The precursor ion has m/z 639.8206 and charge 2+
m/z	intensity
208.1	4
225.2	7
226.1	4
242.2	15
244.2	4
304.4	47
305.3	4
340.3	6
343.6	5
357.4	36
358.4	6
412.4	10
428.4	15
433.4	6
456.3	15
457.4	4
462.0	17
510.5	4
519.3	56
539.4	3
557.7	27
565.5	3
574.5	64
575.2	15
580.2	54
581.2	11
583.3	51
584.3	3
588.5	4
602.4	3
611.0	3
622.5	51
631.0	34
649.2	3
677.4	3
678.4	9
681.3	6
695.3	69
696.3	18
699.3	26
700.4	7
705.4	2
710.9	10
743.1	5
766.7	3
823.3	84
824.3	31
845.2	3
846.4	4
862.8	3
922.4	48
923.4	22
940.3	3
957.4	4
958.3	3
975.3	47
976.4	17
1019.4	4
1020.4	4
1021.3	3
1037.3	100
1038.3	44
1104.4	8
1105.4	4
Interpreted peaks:
mz,ion
1037.3,y8
823.3,y6
695.3,y5
519.3,y8^2+
580.2,y4
583.3,y9^2+
922.4,y7
975.3,b8
304.4,y2
1038.3,y8 13C
357.4,b3
631.0,precursor-H2O^2+
824.3,y6 13C
699.3,b6
923.4,y7 13C
696.3,y5 13C
976.4,b8 13C
462.0,y7^2+
428.4,a4
242.2,b2
456.3,b4
581.2,y4 13C
412.4,y6^2+
1104.4,b9
700.4,b6 13C
225.2,b2-NH3
358.4,b3 13C
681.3,b6-H2O
1019.4,y8-H2O
1105.4,b9 13C
957.4,b8-H2O
457.4,b4 13C
846.4,b7
677.4,y5-H2O
Suggested sequence: IQDVKDFEER
Estimated confidence: firm
Mods: none
Molecular formula: C55H87N15O20
Calculated mass: 1277.6252 Da
Share of listed intensity explained: 78%
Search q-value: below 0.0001
Protein: Thioredoxin domain-containing protein (BEMITA_LOCUS9605, A0A9P0AHP4)
Residues: 34-43
Observed mass: 1277.627 Da
Order not shown by the fragments: none

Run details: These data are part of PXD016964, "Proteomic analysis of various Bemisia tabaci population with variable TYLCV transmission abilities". Derived from Bemisia tabaci. Protease: trypsin. Measured on LTQ Orbitrap Velos. Fragment masses are of low resolution, good to about 0.5 m/z.